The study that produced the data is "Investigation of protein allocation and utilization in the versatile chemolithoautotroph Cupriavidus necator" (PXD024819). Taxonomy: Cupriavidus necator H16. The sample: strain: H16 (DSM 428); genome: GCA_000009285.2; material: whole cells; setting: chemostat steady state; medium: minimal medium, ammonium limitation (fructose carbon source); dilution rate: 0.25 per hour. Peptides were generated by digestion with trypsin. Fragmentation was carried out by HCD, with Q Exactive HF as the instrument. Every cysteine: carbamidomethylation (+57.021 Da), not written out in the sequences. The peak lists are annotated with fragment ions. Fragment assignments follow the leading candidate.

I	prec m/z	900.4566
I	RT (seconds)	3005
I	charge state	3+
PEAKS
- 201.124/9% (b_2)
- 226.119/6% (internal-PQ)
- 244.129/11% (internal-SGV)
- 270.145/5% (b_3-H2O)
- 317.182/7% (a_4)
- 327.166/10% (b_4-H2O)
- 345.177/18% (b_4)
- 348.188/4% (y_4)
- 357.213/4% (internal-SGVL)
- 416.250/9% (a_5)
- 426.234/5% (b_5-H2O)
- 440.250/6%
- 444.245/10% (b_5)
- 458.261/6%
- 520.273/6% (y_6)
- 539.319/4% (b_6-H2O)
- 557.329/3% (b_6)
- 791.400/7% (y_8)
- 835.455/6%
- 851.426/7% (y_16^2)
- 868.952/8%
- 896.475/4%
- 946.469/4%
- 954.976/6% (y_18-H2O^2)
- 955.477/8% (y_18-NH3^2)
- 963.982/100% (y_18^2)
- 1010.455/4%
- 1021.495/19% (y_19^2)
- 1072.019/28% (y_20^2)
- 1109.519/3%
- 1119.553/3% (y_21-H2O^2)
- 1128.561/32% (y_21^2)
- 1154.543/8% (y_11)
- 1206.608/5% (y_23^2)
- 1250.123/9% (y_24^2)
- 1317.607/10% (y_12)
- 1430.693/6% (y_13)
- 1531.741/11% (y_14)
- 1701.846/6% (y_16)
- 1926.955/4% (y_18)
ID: VTSGVLTDPQGLTLYTFDRDTAGSGK
Confidence: 99%
Lower-ranked matches: none found
Modifications: none; Molecular formula: C117H187N31O42; Monoisotopic mass: 2698.3450 Da; Mass error: +1.1 ppm; Matched intensity: 90%; Precursor neutral mass: 2698.348 Da; Residues the ladder does not order: V1-T2, P9-Q10, G11-L12, T16-D18, R19-D20, T21-A22, G23-K26